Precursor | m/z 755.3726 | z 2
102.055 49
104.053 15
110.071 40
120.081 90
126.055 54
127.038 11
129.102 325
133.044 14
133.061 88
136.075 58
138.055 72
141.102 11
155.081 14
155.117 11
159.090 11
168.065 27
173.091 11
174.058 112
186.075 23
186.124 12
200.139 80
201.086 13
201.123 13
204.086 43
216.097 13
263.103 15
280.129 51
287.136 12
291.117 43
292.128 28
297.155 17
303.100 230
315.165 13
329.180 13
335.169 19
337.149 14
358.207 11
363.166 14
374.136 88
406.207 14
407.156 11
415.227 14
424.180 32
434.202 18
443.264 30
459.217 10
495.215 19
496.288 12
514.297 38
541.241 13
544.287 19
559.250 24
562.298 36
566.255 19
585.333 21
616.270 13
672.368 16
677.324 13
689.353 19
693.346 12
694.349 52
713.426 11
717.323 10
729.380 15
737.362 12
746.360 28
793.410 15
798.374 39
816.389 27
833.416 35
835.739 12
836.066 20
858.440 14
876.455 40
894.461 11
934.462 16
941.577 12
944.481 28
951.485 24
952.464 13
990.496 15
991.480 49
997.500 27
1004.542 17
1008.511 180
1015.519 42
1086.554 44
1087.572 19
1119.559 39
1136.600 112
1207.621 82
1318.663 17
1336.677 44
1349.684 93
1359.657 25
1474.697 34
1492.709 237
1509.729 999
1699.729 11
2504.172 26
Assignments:
immonium E: 102.055
immonium M: 104.053
immonium F: 120.081
y1: 133.061
b1: 174.058
int GGT: 216.097
y2-NH3: 263.103
y2: 280.129
int AASG: 287.136
int SGF: 292.128
b2: 303.100
int GGTV: 315.165
int EAK: 329.180
y3: 337.149
int KAAS: 358.207
int ASGF: 363.166
b3: 374.136
y4-NH3: 407.156
y4: 424.180
y5: 495.215
b5-H2O: 541.241
b5: 559.250
y6: 566.255
b6: 616.270
y7-NH3: 677.324
y7: 694.349
b7: 717.323
precursor-H2O++: 746.360
y8: 793.410
b8-H2O: 798.374
b8: 816.389
y9-H2O: 876.455
y9: 894.461
y10-NH3: 934.462
b9: 944.481
y10: 951.485
y11-H2O: 990.496
y11-NH3: 991.480
b10-H2O: 997.500
y11: 1008.511
b10: 1015.519
b11: 1086.554
y12: 1136.600
y14-H2O: 1318.663
y14: 1336.677
b14-H2O: 1359.657
precursor: 1509.729
Leading candidate: [Acetyl]-MEAKGGTVKAASGFN (very strong)
Modifications: acetylation on the N-terminus; Chemical formula: C64H104N18O22S; Error: +0.9 ppm; Bonds covered: 14 of 14; Species: Mus musculus; Precursor neutral mass: 1508.731 Da; Order taken from the database: none

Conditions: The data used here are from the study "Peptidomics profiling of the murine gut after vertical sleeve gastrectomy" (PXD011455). Origin (species): Mus musculus. The study asks whether raised plasma GLP-1 and PYY after bariatric surgery come from changes in gut hormone production. Peptides were profiled in stomach, intestinal regions and pancreas of mice after vertical sleeve gastrectomy or sham surgery. Experimental condition: extract: 80% acetonitrile supernatant, HLB solid phase extraction, reduced and alkylated peptides. These peptides were analyzed without prior protease digestion. The mass spectrometer was Q Exactive.